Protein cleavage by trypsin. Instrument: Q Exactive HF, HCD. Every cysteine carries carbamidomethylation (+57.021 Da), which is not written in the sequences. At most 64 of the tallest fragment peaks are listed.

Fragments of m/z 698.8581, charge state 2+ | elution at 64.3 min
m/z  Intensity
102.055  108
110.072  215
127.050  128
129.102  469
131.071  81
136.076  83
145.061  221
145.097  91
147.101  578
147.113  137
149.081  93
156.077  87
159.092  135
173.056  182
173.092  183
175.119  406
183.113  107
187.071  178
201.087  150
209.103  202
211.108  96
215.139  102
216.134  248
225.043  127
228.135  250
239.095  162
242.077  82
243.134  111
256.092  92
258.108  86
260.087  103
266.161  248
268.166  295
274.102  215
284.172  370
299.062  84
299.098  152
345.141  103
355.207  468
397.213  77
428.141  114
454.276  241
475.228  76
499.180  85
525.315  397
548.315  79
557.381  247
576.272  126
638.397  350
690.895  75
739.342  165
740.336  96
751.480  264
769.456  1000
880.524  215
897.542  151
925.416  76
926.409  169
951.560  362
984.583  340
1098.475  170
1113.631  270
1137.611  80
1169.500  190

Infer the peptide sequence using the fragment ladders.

The precursor, m/z 698.8581 with charge state 2+, has neutral mass 1395.702 Da.

y fragments, read from the C-terminus, starting with one water and one proton (19.018):
y1 147.113: +128.095 = K
y2 284.172: +137.059 = H
y3 355.207: +71.035 = A
y4 454.276: +99.069 = V
y5 525.315: +71.039 = A
y6 638.397: +113.082 = L/I
y7 751.480: +113.083 = L/I
y8 880.524: +129.044 = E
y9 951.560: +71.036 = A
y11 1137.611: +186.051 = a gap that could be A + D, or E + G
Subtracting the last y ion from MH+: 259.10 = a gap that could be C(+57.02) + V, or M + Q

b ladder (N-terminus first), start = proton (1.007):
b2 173.056: +172.049 = a gap that could be D + G
b3 260.087: +87.031 = S

That gives [172.049 Da]S[186.051 Da]AELLAVAHK; these steps do not settle the rest. I and L are not distinguished.

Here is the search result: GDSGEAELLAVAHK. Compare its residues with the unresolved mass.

- GD: calculated 172.048, observed 172.049
- GE: calculated 186.064, observed 186.051
Whole peptide: calculated 1395.699 Da, measured 1395.702.

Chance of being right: 99%
Assigned peaks:
| m/z | ion |
|---|---|
| 102.055 | E immonium |
| 110.072 | H immonium |
| 129.102 | y1-H2O |
| 145.061 | a2 |
| 147.113 | y1 |
| 173.056 | b2 |
| 242.077 | b3-H2O |
| 256.092 | internal SGE-H2O |
| 258.108 | internal GEA |
| 260.087 | b3 |
| 266.161 | y2-H2O |
| 274.102 | internal SGE |
| 284.172 | y2 |
| 299.098 | b4-H2O |
| 345.141 | internal SGEA |
| 355.207 | y3 |
| 428.141 | b5-H2O |
| 454.276 | y4 |
| 499.180 | b6-H2O |
| 525.315 | y5 |
| 638.397 | y6 |
| 751.480 | y7 |
| 880.524 | y8 |
| 925.416 | b10-H2O |
| 951.560 | y9 |
| 1137.611 | y11 |